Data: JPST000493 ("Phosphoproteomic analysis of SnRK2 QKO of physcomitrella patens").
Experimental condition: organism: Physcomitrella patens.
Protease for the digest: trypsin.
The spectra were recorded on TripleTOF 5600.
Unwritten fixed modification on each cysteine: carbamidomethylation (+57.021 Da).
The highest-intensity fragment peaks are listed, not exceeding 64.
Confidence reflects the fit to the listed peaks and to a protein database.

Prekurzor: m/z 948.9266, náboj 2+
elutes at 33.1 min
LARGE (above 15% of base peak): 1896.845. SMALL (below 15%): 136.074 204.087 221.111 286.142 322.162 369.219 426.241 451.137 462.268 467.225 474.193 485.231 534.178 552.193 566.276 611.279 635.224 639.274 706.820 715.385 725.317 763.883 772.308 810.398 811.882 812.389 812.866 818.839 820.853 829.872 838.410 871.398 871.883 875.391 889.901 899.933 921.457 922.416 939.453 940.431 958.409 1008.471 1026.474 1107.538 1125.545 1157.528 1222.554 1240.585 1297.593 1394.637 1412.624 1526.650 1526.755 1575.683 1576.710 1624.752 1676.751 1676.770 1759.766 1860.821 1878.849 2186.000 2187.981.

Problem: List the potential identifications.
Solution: DGTSLHNLTSVDGDYTTT, probability 99%

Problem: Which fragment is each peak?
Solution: 1896.845 precursor; 1412.624 b14; 1575.683 b15; 1125.545 b11; 939.453 b9; 1107.538 b11-H2O; 838.410 b8; 221.111 y2; 812.389 y15²⁺; 1026.474 b10; 1240.585 b12; 922.416 b9-NH3; 772.308 y7; 322.162 y3; 725.317 b7; 136.074 immonium Y; 958.409 y9; 1759.766 b17-H2O; 1394.637 b14-H2O; 1676.751 b16; 706.820 b14²⁺; 1297.593 b13; 940.431 precursor-NH3²⁺; 611.279 b6; 829.872 b16-H2O²⁺; 485.231 y4; 1008.471 b10-H2O; 921.457 b9-H2O; 1222.554 b12-H2O; 639.274 y6-H2O

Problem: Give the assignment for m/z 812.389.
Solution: m/z 812.389 corresponds to y15²⁺, i.e. the last 15 residues (SLHNLTSVDGDYTTT), charge 2+.

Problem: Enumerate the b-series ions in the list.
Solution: b6, b7, b8, b9, b10, b11, b12, b13, b14, b15 and b16.

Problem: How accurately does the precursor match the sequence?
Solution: Expected m/z 948.9265; deviation +0.1 ppm.